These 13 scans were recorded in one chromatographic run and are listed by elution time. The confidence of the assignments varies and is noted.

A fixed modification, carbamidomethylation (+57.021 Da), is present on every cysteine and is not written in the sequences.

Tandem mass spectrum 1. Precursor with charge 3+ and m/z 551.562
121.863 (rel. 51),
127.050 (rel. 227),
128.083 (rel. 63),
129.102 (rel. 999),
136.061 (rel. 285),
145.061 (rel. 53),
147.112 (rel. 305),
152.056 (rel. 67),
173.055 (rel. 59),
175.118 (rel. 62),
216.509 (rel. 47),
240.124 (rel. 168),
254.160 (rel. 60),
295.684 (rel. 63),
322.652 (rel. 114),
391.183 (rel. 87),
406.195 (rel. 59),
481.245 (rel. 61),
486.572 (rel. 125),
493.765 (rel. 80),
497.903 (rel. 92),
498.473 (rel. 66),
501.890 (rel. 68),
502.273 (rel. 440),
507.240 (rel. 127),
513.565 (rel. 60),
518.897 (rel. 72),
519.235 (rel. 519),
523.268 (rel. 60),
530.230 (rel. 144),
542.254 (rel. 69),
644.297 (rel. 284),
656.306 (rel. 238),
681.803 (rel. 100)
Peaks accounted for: y1-H2O = 129.10, y1 = 147.11, y6²⁺ = 322.65, y7²⁺ = 391.18, y4 = 406.20, y5 = 507.24, precursor-H3PO4³⁺ = 518.90, precursor-CH4SO³⁺ = 530.23, y6 = 644.30
Ranked matches:
* KM(ox)S(ph)QDSVHHTSGDK (confidence 0.50)
* KM(ox)SQDS(ph)VHHTSGDK (confidence 0.40)
Protein's organism: Homo sapiens | Measured neutral mass: 1651.664 Da

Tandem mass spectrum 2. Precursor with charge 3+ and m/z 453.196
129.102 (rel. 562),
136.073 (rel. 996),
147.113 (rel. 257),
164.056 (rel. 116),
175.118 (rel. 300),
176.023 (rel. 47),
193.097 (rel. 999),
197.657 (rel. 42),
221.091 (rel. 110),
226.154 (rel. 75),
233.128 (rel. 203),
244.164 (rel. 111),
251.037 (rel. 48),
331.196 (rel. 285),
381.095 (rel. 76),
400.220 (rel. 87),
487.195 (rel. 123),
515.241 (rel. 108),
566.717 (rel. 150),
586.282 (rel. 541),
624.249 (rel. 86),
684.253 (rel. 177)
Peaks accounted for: y1-H2O = 129.10, y1 = 147.11, b2 = 226.15, y2 = 244.16, y3 = 487.20, y8²⁺ = 566.72, y4 = 624.25
Ranked matches:
* KPYCNAHY(ph)PK (confidence 0.90)
Modifications: phosphorylation on Y8 | Explained intensity: 25% | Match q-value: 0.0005 | Measured neutral mass: 1356.566 Da | Stretches of unproven order: K1-P2, Y3-A6

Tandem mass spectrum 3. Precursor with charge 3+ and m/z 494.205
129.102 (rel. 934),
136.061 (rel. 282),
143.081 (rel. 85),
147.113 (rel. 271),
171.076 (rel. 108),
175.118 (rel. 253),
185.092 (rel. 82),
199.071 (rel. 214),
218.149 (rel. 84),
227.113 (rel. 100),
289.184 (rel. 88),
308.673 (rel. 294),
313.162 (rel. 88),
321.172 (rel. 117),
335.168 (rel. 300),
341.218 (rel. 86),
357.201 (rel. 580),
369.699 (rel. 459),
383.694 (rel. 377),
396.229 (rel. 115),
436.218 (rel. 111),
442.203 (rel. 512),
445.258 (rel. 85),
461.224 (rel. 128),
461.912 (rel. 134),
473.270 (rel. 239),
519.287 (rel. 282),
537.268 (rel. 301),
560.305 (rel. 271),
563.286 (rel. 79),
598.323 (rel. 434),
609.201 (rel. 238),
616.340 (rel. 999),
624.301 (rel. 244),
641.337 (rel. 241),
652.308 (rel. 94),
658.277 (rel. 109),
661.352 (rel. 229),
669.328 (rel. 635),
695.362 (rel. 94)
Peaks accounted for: y1-H2O = 129.10, y1 = 147.11, y2 = 218.15, b2-NH3 = 227.11, y3 = 289.18, b3-H3PO4 = 313.16, y4 = 436.22, b4-H3PO4 = 442.20, y5-CH4SO = 473.27, y5 = 537.27, y6-CH4SO = 560.31, b5-H2O = 609.20, y6 = 624.30, b6-H3PO4 = 658.28, y7-CH4SO = 661.35
Ranked matches:
* SRS(ph)ESETSTM(ox)AAK (confidence 0.70)
* S(ph)RSESETSTM(ox)AAK (confidence 0.25)
Protein's organism: Homo sapiens | Measured neutral mass: 1479.593 Da

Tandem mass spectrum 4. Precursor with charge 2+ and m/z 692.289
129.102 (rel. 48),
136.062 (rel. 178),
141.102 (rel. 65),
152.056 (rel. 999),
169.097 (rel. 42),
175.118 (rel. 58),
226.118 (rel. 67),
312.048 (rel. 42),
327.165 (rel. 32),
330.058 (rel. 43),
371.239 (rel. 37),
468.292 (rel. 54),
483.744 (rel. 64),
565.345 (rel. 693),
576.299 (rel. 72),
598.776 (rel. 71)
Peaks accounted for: a2 = 141.10, b2 = 169.10, y1 = 175.12, y3 = 371.24, y4 = 468.29, y5 = 565.35
Ranked matches:
* APQT(ph)SSS(ph)PPPVR (confidence 0.25)
* APQTS(ph)SS(ph)PPPVR (confidence 0.25)
* APQT(ph)S(ph)SSPPPVR (confidence 0.15)
* APQTS(ph)S(ph)SPPPVR (confidence 0.10)
Measured neutral mass: 1382.563 Da

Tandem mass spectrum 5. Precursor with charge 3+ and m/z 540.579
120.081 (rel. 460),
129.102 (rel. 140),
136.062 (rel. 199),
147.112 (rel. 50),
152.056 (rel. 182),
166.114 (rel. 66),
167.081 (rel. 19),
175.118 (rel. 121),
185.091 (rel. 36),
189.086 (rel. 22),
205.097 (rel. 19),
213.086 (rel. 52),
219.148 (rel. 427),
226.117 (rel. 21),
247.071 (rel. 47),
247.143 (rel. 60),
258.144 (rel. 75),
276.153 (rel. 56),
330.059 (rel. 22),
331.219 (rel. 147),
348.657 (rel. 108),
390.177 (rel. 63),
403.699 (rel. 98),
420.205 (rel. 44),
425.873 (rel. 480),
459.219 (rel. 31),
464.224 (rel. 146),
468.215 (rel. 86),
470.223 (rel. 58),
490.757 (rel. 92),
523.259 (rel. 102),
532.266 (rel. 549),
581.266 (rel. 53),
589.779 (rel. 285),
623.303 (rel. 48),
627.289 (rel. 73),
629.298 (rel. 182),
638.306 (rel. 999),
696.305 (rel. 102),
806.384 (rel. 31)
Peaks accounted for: imm(F) = 120.08, y2²⁺ = 166.11, y1 = 175.12, int(PD-CO) = 185.09, int(PD) = 213.09, a2 = 219.15, b2 = 247.14, int(KE) = 258.14, y2 = 331.22, y7-H3PO4²⁺ = 403.70, b4 = 459.22, y8-H3PO4²⁺ = 468.22, int(PDKE) = 470.22, y9-H3PO4²⁺ = 532.27, y10-H3PO4²⁺ = 589.78, y11-H3PO4²⁺ = 638.31, y7-H3PO4 = 806.38
Ranked matches:
* FVPDKEFS(ph)GSDRR (confidence 0.50)
* FVPDKEFSGS(ph)DRR (confidence 0.45)
Protein's organism: Homo sapiens | Measured neutral mass: 1618.715 Da

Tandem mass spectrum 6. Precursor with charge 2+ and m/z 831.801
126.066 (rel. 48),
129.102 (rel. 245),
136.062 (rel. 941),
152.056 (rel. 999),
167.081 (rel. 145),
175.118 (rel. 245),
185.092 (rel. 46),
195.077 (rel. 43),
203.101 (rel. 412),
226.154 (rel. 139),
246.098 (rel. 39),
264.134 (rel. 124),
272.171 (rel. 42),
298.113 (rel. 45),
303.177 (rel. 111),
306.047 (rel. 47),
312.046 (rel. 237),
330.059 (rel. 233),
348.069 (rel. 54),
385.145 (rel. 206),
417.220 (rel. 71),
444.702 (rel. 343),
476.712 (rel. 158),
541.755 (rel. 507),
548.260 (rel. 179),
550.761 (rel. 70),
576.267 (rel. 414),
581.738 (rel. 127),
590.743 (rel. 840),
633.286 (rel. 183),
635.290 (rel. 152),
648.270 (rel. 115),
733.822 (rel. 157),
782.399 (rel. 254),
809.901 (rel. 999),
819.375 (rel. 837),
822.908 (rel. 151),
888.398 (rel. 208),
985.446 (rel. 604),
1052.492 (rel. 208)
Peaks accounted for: int(PS-H2O) = 167.08, y1 = 175.12, int(PS) = 185.09, b3-H2O = 298.11, y2 = 303.18, b4-H3PO4 = 385.15, y3 = 417.22, y8-H3PO4²⁺ = 444.70, y10-H3PO4²⁺ = 541.76, y4 = 548.26, y10-H2O²⁺ = 581.74, y10²⁺ = 590.74, y5 = 635.29, y7 = 819.38, y8-H3PO4 = 888.40, y9-H3PO4 = 985.45
Ranked matches:
* NSNS(ph)PPS(ph)PSSMNQR (confidence 0.75)
* NS(ph)NSPPS(ph)PSSMNQR (confidence 0.25)
Protein's organism: Homo sapiens | Measured neutral mass: 1661.587 Da

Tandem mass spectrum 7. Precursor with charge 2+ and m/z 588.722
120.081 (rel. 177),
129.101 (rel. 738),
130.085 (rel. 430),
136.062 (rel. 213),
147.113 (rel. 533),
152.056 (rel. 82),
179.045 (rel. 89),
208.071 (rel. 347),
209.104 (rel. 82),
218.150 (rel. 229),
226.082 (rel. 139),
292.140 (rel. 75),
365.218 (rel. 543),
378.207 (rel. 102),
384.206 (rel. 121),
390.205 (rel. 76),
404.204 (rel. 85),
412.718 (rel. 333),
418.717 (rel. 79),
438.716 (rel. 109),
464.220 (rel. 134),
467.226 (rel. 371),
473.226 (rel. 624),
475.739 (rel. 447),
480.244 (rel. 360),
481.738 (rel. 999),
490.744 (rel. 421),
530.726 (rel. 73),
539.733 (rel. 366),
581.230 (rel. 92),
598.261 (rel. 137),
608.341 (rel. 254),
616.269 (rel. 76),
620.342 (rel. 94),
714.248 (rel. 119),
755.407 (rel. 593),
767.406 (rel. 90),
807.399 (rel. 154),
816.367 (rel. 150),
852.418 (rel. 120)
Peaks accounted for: imm(F) = 120.08, y1-H2O = 129.10, y1-NH3 = 130.09, y1 = 147.11, y2 = 218.15, y3 = 365.22, y6²⁺ = 378.21, y7-H3PO4²⁺ = 412.72, y4 = 480.24, precursor-H3PO4²⁺ = 539.73, y5 = 608.34, b6-H3PO4 = 714.25, y6 = 755.41
Ranked matches:
* S(ph)SS(ph)FKDFAK (confidence 0.55)
* SS(ph)S(ph)FKDFAK (confidence 0.30)
* S(ph)S(ph)SFKDFAK (confidence 0.10)
Protein's organism: Homo sapiens | Measured neutral mass: 1175.429 Da

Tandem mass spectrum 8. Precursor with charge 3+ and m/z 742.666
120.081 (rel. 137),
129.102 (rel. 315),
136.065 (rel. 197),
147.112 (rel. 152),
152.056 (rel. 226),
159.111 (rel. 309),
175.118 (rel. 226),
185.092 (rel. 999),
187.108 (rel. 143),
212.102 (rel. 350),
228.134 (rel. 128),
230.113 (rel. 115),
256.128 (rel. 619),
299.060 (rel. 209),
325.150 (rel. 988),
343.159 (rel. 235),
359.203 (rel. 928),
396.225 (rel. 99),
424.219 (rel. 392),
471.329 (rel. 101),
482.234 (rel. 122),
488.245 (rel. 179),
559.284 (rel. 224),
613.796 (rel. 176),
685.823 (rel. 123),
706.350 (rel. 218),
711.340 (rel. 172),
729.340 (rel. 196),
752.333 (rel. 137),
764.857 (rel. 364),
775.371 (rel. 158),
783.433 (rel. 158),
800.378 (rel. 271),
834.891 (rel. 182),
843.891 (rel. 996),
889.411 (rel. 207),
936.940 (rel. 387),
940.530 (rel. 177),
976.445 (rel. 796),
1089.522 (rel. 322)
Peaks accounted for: imm(F) = 120.08, int(SV-CO) = 159.11, y1 = 175.12, b2 = 185.09, int(SV) = 187.11, int(AAS-H2O) = 212.10, a3 = 228.13, int(AAS) = 230.11, b3 = 256.13, b4-H2O = 325.15, b4 = 343.16, y3 = 359.20, b5-H2O = 424.22, y4 = 488.25, y5 = 559.28, y11-H3PO4²⁺ = 613.80, y13-H3PO4²⁺ = 685.82, y6 = 706.35, y14-H3PO4²⁺ = 729.34, y15-H3PO4²⁺ = 764.86, y7-H3PO4 = 775.37, y16-H3PO4²⁺ = 800.38, y17-H3PO4²⁺ = 843.89, y8-H3PO4 = 889.41, y19-H3PO4²⁺ = 936.94, y9-H3PO4 = 976.45, y10-H3PO4 = 1089.52
Ranked matches:
* (ac)-AAASVSAASGSHLSNS(ph)FAEPSR (confidence 0.99)
Modifications: acetylation on the N-terminus and phosphorylation on S16 | Explained intensity: 82% | Protein's organism: Homo sapiens | Measured neutral mass: 2224.976 Da | Stretches of unproven order: A1-A2, V5-S16, P20-S21

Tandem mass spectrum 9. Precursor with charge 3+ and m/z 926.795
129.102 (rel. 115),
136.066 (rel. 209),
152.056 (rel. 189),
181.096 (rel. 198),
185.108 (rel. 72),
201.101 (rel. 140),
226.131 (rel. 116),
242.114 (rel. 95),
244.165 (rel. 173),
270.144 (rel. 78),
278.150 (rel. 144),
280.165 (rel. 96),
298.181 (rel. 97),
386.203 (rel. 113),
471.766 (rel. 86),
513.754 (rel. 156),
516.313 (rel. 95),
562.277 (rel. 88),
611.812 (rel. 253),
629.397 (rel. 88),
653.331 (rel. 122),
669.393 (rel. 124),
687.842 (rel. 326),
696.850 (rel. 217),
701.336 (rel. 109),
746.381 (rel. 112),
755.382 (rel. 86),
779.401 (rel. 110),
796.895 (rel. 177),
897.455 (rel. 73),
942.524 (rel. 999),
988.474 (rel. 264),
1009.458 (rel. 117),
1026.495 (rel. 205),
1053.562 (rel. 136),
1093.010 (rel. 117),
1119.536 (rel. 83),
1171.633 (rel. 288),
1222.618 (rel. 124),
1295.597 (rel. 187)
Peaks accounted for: y1-H2O = 129.10, b2-H3PO4 = 181.10, int(PTA) = 270.14, b3-H3PO4 = 278.15, y3-NH3 = 386.20, y8²⁺ = 471.77, b10-H3PO4²⁺ = 513.75, y4 = 516.31, b11-H3PO4²⁺ = 562.28, b12-H3PO4²⁺ = 611.81, y5 = 629.40, b7-H3PO4 = 701.34, b15-H3PO4²⁺ = 755.38, b9-H3PO4 = 897.46, y8 = 942.52, b10-H3PO4 = 1026.50, y9-NH3 = 1053.56, y10 = 1171.63, b12-H3PO4 = 1222.62
Ranked matches:
* T(ph)PPTANHPVEPVTSVTQPSELLQQK (confidence 0.90)
Modifications: phosphorylation on T1 | Explained intensity: 52% | Protein's organism: Homo sapiens | Measured neutral mass: 2777.363 Da | Stretches of unproven order: T1-V15, T16-Q17, P18-E20, L22-K25

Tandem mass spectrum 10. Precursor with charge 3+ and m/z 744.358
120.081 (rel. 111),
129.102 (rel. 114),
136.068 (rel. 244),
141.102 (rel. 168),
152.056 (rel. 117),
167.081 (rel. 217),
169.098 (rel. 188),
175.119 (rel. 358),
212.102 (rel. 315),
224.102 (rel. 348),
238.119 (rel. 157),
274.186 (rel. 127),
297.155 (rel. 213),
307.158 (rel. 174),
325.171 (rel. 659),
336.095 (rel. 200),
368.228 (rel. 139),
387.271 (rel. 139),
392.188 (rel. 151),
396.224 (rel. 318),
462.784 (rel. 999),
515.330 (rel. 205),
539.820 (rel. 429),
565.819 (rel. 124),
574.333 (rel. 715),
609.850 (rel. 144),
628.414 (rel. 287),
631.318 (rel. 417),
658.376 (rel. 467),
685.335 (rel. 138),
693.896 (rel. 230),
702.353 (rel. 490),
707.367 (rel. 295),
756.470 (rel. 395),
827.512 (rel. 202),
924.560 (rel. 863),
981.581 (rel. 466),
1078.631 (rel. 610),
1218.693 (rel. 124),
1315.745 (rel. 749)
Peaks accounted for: int(PA-CO) = 141.10, int(PA) = 169.10, y1 = 175.12, int(PN) = 212.10, y2 = 274.19, int(PAQ) = 297.16, int(S(ph)PA) = 336.10, y3 = 387.27, int(APNL) = 396.22, y8²⁺ = 462.78, y4 = 515.33, y10²⁺ = 539.82, y11-H3PO4²⁺ = 574.33, y12-H3PO4²⁺ = 609.85, y5 = 628.41, y13-H3PO4²⁺ = 658.38, y14-H3PO4²⁺ = 693.90, y13²⁺ = 707.37, y6 = 756.47, y7 = 827.51, y8 = 924.56, y9 = 981.58, y10 = 1078.63, y12-H3PO4 = 1218.69, y13-H3PO4 = 1315.75
Ranked matches:
* SS(ph)PAPNLAPAS(ph)PGPAQLQLVR (confidence 0.85)
* S(ph)SPAPNLAPAS(ph)PGPAQLQLVR (confidence 0.10)
Modifications: phosphorylation on S2 and phosphorylation on S11 | Explained intensity: 72% | Protein's organism: Homo sapiens | Measured neutral mass: 2230.052 Da | Stretches of unproven order: S1-A8, P9-S11

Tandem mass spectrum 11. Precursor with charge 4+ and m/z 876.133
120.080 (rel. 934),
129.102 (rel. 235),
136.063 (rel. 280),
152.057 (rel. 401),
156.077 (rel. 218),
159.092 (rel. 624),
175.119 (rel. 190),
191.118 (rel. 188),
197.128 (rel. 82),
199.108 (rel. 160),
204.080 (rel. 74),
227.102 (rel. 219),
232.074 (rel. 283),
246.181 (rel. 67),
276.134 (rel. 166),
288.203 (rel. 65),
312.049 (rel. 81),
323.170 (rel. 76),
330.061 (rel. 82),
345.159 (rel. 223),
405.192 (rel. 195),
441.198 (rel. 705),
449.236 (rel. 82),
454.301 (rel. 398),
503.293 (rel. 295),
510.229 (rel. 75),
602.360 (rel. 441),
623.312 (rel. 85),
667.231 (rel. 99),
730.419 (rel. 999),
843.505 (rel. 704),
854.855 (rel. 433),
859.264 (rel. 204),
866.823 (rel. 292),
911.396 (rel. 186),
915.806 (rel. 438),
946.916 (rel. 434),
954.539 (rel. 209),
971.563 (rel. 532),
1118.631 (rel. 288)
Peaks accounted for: imm(F) = 120.08, y1 = 175.12, int(PE-CO) = 199.11, int(PE) = 227.10, int(FQ) = 276.13, y2 = 288.20, int(PEVD) = 441.20, y4 = 503.29, y5 = 602.36, y6 = 730.42, y7 = 843.51, b15²⁺ = 859.26, b16-H3PO4²⁺ = 866.82, b16²⁺ = 915.81, y8-NH3 = 954.54, y8 = 971.56, y9 = 1118.63
Ranked matches:
* KTS(ph)DDGGDS(ph)PEHDTDIPEVDLFQLQVNTLR (confidence 0.40)
* KT(ph)SDDGGDS(ph)PEHDTDIPEVDLFQLQVNTLR (confidence 0.25)
* KTSDDGGDS(ph)PEHDT(ph)DIPEVDLFQLQVNTLR (confidence 0.15)
* KT(ph)S(ph)DDGGDSPEHDTDIPEVDLFQLQVNTLR (confidence 0.05)
Protein's organism: Homo sapiens | Measured neutral mass: 3500.503 Da

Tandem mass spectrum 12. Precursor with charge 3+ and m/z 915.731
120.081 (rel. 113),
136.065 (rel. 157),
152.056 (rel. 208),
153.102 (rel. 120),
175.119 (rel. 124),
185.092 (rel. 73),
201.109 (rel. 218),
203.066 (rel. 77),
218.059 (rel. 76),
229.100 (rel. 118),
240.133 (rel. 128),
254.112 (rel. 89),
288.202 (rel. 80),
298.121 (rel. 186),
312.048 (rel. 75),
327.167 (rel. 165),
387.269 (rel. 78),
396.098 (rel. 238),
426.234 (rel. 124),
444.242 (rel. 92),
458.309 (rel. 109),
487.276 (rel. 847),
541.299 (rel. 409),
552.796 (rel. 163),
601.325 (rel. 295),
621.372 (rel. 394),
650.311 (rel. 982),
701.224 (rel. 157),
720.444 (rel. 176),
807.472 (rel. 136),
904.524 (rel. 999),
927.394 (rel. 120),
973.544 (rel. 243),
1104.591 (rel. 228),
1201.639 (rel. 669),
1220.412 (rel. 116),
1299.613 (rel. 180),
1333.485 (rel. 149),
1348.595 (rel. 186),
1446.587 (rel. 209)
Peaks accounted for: y1 = 175.12, int(PS) = 185.09, b2 = 203.07, int(PM) = 229.10, y2 = 288.20, y3 = 387.27, int(PMS(ph)) = 396.10, y4 = 458.31, y9-H3PO4²⁺ = 487.28, y10-H3PO4²⁺ = 552.80, y11-H3PO4²⁺ = 601.33, y5 = 621.37, y11²⁺ = 650.31, int(PHS(ph)PSD) = 701.22, y6 = 720.44, y7 = 807.47, y8 = 904.52, y9-H3PO4 = 973.54, y10-H3PO4 = 1104.59, y11-H3PO4 = 1201.64, b11 = 1220.41, y11 = 1299.61, b12 = 1333.49, b13-H3PO4 = 1348.60, b13 = 1446.59
Ranked matches:
* SDSTEPHS(ph)PSDLLPMS(ph)PSVYAVLR (confidence 0.50)
* SDS(ph)TEPHSPSDLLPMS(ph)PSVYAVLR (confidence 0.25)
* SDST(ph)EPHSPSDLLPMS(ph)PSVYAVLR (confidence 0.15)
* SDSTEPHSPS(ph)DLLPMS(ph)PSVYAVLR (confidence 0.05)
Protein's organism: Homo sapiens | Measured neutral mass: 2744.171 Da

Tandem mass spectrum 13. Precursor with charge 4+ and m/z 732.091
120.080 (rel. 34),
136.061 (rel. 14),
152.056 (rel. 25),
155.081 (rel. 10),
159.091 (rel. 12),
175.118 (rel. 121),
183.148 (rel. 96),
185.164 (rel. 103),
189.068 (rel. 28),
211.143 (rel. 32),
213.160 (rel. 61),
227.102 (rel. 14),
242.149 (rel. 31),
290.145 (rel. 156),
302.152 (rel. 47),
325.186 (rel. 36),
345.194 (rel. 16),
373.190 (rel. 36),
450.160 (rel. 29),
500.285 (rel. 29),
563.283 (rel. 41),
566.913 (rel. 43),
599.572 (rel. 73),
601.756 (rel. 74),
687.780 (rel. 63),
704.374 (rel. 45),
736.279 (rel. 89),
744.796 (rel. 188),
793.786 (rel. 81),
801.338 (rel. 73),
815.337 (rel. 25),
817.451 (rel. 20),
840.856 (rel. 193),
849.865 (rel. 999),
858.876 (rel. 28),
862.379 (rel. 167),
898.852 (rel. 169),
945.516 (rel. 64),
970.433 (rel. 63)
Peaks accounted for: imm(F) = 120.08, imm(W) = 159.09, y1 = 175.12, int(IP-CO) = 183.15, a2 = 185.16, int(IP) = 211.14, b2 = 213.16, int(LAG) = 242.15, y2 = 290.15, int(PLN) = 325.19, y15³⁺ = 599.57, y10-H3PO4²⁺ = 601.76, y12-H3PO4²⁺ = 687.78, b6 = 704.37, y13-H3PO4²⁺ = 744.80, y13²⁺ = 793.79, y14-H3PO4²⁺ = 801.34, b7 = 817.45, y15-H3PO4²⁺ = 849.87, y15²⁺ = 898.85, b9 = 945.52, y18-H3PO4²⁺ = 970.43
Ranked matches:
* VIFWSALAGAIPLNGDS(ph)EEEANRDDR (confidence 0.90)
Modifications: phosphorylation on S17 | Explained intensity: 76% | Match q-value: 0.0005 | Protein's organism: Homo sapiens | Measured neutral mass: 2924.335 Da | Stretches of unproven order: V1-I2, F3-A6, A8-G9, A10-I11, P12-L13, N14-D24

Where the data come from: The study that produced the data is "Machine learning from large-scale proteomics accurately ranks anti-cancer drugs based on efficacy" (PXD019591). Origin (species): Homo sapiens. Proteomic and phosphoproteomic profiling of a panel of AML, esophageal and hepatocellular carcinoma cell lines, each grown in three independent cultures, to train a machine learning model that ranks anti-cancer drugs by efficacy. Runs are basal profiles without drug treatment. Recorded for this sample: material: cancer cell line. Protease used: trypsin. Mass spectrometer used: Q Exactive Plus.